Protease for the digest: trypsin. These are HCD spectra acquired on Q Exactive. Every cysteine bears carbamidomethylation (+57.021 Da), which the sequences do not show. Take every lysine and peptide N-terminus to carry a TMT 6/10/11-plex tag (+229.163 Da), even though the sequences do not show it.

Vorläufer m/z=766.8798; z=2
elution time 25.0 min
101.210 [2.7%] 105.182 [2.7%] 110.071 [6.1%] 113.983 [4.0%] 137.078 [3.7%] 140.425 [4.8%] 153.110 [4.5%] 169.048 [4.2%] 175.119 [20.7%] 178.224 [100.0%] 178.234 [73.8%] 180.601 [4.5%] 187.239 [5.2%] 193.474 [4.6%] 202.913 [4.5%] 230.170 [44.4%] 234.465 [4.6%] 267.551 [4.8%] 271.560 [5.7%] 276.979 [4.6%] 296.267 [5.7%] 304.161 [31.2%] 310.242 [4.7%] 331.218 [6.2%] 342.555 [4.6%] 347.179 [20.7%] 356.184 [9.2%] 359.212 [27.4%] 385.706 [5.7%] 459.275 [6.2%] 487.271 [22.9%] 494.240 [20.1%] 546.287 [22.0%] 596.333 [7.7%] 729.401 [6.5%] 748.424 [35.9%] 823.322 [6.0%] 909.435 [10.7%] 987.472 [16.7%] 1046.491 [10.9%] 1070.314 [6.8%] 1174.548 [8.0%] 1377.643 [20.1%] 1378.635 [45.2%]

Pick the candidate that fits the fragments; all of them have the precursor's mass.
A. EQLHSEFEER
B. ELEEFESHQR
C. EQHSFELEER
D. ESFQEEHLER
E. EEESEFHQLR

C.

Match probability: 99%
Ion assignments: intact tag (230.170), y2 (304.161), b1 (359.212), b2 (487.271), y4 (546.287), y1 (175.119), b6^2 (494.240), b6 (987.472), y8 (1046.491), y7 (909.435), y9 (1174.548), a3 (596.333), a1 (331.218), a2 (459.275), imm. H (110.071)